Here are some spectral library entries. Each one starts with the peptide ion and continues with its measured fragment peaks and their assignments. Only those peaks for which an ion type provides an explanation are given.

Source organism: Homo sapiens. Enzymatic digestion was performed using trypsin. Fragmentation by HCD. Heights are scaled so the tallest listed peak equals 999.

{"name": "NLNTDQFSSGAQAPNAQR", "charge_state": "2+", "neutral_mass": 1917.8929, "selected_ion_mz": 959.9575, "mzs": [101.072, 175.120, 200.141, 211.109, 216.099, 228.136, 297.156, 303.179, 342.179, 443.227, 568.287, 585.314, 656.351, 669.288, 784.412, 855.446, 912.470, 999.502, 1086.535, 1233.604, 1361.663, 1476.688, 1577.740], "intensities": [61, 187, 268, 64, 182, 354, 103, 115, 96, 72, 101, 999, 510, 69, 203, 186, 352, 402, 601, 414, 129, 121, 111], "annotation": ["imm. Q", "y_1", "a_2", "b_2-17", "int NT", "b_2", "int QAP", "y_2", "b_3", "b_4", "y_5-17", "y_5", "y_6", "b_6-17", "y_7", "y_8", "y_9", "y_10", "y_11", "y_12", "y_13", "y_14", "y_15"]}
ID confidence: 99%